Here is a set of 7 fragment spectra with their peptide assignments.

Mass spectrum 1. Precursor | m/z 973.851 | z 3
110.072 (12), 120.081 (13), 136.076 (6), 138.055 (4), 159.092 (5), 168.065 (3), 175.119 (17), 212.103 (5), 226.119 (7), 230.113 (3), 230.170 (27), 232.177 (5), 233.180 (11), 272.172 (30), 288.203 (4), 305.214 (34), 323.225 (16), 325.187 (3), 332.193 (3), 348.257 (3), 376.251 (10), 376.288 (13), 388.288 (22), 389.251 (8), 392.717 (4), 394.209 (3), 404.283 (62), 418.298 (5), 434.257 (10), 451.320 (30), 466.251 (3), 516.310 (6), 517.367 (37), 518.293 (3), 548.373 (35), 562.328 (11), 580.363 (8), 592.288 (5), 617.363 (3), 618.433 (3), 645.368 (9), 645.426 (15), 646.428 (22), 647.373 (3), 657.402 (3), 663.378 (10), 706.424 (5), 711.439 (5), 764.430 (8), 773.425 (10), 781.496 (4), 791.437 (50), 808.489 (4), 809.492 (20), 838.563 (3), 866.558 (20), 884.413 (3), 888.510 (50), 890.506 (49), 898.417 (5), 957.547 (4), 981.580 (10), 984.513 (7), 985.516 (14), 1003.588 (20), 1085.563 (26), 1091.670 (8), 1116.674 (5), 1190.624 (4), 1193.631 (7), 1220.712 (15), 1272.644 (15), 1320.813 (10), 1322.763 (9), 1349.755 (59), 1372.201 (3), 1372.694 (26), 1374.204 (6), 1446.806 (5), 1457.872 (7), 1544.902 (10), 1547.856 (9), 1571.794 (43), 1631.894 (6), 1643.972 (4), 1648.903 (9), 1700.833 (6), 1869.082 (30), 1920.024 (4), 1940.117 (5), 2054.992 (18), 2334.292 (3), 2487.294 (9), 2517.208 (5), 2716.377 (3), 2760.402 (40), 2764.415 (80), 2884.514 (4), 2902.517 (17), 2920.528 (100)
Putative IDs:
1. [TMTpro]-EK[TMTpro]PQEEPTTWTGYFVETIR (0.99)
Peak annotations:
b6 1349.755
intact tag 305.214
y11 1372.694
y9 1085.563
b2 866.558
y1 175.119
b5 1220.712
imm. F 120.081
b1 434.257
b8 1547.856
b9 1648.903
b4 1091.670
y3 389.251
y6 764.430
y8 984.513
imm. Y 136.076
b7 1446.806
imm. W 159.092
y2 288.203
y4 518.293
a2 838.563
y5 617.363

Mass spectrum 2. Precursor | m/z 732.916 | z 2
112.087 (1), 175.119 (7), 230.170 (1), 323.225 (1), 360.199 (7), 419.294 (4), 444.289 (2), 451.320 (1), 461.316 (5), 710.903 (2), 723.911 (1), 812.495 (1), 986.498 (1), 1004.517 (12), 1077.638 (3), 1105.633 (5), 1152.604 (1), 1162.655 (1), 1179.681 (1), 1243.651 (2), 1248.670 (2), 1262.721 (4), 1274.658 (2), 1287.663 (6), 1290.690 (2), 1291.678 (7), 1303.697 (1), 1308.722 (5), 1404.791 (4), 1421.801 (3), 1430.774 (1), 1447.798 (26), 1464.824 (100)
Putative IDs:
1. [TMTpro]-RPTAVFEGQR (0.90)
Peak annotations:
parent 1464.824
y9 1004.517
y3 360.199
y1 175.119
b7 1105.633
b1 461.316
a7 1077.638
parent-H2O^2 723.911
b8 1162.655
y9-H2O 986.498
imm. R-NH3 112.087
b5-NH3 812.495

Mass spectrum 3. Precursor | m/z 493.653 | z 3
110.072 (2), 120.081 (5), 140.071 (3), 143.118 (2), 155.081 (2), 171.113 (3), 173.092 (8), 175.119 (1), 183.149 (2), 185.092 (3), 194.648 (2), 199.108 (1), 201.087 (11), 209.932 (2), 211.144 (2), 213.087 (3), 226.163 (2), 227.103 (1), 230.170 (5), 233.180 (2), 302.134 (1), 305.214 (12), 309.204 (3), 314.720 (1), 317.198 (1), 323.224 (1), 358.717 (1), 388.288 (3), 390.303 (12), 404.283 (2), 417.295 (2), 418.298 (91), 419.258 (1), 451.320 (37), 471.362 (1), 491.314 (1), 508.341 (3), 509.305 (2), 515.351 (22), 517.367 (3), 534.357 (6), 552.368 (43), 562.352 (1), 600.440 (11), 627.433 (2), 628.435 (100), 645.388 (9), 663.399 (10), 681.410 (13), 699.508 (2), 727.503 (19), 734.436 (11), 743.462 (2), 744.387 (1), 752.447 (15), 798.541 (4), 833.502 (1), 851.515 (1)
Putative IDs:
1. [TMTpro]-IPLVAETK[TMTpro] (0.99)
Peak annotations:
b3 628.435
b1 418.298
y2 552.368
y1 451.320
b2 515.351
b4 727.503
y4 752.447
y3 681.410
a1 390.303
intact tag 305.214
y4-H2O 734.436
a3 600.440
int AE 201.087
y3-H2O 663.399
int AE-CO 173.092
y2-H2O 534.357
b5 798.541
int VA 171.113
int VA-CO 143.118
int PL 211.144
int PL-CO 183.149
a4 699.508
y1^2 226.163
y5 851.515
y5-H2O 833.502
int AET 302.134

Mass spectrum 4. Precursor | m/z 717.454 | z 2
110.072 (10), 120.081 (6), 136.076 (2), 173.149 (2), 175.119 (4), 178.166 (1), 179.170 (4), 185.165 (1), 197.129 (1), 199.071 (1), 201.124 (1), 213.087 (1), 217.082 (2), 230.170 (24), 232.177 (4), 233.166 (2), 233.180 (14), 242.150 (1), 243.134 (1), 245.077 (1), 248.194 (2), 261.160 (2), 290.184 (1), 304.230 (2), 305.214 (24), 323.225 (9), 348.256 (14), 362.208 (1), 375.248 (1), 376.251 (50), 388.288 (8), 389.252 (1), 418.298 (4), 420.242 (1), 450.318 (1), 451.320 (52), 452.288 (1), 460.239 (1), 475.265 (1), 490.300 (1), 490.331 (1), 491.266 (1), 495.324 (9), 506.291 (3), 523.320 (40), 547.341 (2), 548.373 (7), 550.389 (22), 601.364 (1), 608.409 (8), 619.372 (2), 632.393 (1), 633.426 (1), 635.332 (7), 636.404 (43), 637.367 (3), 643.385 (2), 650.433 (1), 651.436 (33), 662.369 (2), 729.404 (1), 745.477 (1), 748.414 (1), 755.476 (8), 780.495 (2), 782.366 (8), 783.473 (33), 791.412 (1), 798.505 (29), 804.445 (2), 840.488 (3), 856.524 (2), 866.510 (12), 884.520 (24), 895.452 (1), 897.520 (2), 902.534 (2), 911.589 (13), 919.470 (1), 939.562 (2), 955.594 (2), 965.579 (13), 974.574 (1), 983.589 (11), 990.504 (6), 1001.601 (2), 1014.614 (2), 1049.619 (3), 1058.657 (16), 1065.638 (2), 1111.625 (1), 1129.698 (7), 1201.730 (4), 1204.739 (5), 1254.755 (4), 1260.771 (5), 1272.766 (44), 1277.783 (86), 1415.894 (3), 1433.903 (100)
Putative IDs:
1. [TMTpro]-AFLFTVK[TMTpro] (0.99)
Peak annotations:
parent 1433.903
y1 451.320
b1 376.251
b3 636.404
b2 523.320
b4 783.473
y3 651.436
y4 798.505
b5 884.520
intact tag 305.214
y2 550.389
y6 1058.657
a1 348.256
y5 911.589
b6-H2O 965.579
b5-H2O 866.510
b6 983.589
a2 495.324
a4 755.476
a3 608.409
imm. F 120.081
int FL 261.160
a6 955.594
y4-H2O 780.495
a5 856.524
int FL-CO 233.166
y3-H2O 633.426
int TV 201.124
int LFT 362.208

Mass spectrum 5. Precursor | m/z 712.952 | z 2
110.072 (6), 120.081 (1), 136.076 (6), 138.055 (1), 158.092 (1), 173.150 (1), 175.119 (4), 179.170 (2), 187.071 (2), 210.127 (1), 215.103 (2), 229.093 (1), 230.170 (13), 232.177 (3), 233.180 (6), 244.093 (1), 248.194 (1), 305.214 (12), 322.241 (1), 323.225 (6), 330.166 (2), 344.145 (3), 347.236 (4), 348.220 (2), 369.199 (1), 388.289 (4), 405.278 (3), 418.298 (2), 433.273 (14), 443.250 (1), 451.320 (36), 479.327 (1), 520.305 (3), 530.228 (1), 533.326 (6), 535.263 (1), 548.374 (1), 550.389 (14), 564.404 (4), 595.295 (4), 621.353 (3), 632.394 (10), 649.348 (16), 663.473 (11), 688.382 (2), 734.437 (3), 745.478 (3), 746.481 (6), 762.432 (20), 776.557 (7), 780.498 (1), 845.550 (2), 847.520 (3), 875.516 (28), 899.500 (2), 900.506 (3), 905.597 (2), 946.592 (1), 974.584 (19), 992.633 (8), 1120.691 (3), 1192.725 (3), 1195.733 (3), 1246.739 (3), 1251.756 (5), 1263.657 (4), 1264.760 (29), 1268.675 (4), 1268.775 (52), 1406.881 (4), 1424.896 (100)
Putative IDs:
1. [TMTpro]-QSELLVK[TMTpro] (0.98)
Peak annotations:
parent 1424.896
y1 451.320
b5 875.516
b4 762.432
b6 974.584
b3 649.348
y2 550.389
b1 433.273
intact tag 305.214
y3 663.473
y6 992.633
y4 776.557
a1 405.278
b2 520.305
a4 734.437
a3 621.353
a5 847.520
y5 905.597
int SEL 330.166
int SELL 443.250
a6 946.592

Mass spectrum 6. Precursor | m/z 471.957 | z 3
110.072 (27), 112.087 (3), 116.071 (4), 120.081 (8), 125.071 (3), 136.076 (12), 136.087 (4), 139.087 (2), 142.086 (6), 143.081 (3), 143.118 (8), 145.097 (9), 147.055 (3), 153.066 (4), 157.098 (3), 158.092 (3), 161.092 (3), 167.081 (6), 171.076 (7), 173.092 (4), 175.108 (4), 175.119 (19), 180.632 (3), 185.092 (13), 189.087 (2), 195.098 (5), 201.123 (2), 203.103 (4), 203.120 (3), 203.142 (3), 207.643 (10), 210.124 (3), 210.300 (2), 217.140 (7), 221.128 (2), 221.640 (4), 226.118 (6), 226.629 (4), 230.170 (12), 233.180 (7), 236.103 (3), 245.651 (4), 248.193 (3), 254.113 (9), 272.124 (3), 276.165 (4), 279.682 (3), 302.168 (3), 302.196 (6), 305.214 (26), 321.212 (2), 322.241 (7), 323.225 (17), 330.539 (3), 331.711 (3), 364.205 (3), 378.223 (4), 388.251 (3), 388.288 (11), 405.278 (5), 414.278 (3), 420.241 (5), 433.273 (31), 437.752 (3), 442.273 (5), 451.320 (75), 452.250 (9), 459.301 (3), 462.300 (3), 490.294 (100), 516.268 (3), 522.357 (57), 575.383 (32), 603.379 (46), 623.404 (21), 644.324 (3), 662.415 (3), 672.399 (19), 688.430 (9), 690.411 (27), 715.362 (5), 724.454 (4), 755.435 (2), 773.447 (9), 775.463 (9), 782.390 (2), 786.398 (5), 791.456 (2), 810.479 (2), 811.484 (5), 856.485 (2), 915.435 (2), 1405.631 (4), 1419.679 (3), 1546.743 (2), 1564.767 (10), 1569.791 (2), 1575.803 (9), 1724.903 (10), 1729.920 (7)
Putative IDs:
1. [TMTpro]-QGISTTAK[TMTpro] (0.99)
Peak annotations:
b2 490.294
y1 451.320
y2 522.357
b3 603.379
a3 575.383
b1 433.273
b4 690.411
intact tag 305.214
y3 623.404
b4-H2O 672.399
int TT-H2O 185.092
int TA-CO 145.097
b5-H2O 773.447
int ST-H2O 171.076
y5 811.484
a1 405.278
int TT-CO 175.108
int TA 173.092
y4 724.454
int TT 203.103
int IST 302.168
int ST-CO 161.092
a4 662.415
a2 462.300
int ST 189.087
int IS 201.123
b5 791.456

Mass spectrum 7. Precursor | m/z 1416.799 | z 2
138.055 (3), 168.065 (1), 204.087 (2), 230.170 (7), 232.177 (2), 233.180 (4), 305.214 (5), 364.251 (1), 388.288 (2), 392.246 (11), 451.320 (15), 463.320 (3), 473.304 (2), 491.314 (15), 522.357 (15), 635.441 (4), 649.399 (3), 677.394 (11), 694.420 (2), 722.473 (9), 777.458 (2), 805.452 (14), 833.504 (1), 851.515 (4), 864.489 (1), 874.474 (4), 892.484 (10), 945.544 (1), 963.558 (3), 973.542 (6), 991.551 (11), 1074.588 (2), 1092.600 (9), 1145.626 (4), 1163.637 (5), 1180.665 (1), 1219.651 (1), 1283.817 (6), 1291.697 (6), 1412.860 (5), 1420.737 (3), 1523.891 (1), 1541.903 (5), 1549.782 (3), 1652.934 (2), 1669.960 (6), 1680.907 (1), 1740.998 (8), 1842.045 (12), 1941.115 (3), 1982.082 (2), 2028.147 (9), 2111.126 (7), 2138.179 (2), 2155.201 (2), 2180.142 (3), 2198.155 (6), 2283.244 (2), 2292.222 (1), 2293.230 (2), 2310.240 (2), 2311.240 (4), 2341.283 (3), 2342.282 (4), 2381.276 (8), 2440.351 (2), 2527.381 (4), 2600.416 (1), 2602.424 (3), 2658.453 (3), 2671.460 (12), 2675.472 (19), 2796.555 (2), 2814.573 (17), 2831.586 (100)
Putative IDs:
1. [TMTpro]-SVWQSVTAQEEK[TMTpro]ESIAK[TMTpro] (0.99)
Peak annotations:
b2 491.314
y1 451.320
y2 522.357
b4 805.452
y11 1842.045
b1 392.246
b6 991.551
b3 677.394
b5 892.484
b7 1092.600
y4 722.473
y13 2028.147
y10 1740.998
b13 2111.126
b6-H2O 973.542
y6 1283.817
b14 2198.155
b9 1291.697
y9 1669.960
y8 1541.903
intact tag 305.214
b8 1163.637
y7 1412.860
y5 851.515
y15 2342.282
b8-H2O 1145.626
b15 2311.240
y3 635.441
b5-H2O 874.474
a2 463.320
y12 1941.115
a3 649.399
b10 1420.737
b11 1549.782
b14-H2O 2180.142
a6 963.558
b12 1982.082
b2-H2O 473.304
b7-H2O 1074.588
b15-H2O 2293.230
y14-H2O 2138.179
a4 777.458
y9-NH3 1652.934
a15 2283.244
a5 864.489
y8-H2O 1523.891
y5-H2O 833.504
a1 364.251

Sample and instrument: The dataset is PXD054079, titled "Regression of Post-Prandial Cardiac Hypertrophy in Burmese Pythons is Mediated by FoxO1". Organism(s): Python bivittatus. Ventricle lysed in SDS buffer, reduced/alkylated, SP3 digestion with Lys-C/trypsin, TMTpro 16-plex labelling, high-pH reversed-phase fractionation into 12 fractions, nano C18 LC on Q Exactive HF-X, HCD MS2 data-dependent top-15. The protease used was trypsin. Recorded on Q Exactive HF-X. Note that fragments of known charge are reported as if singly charged.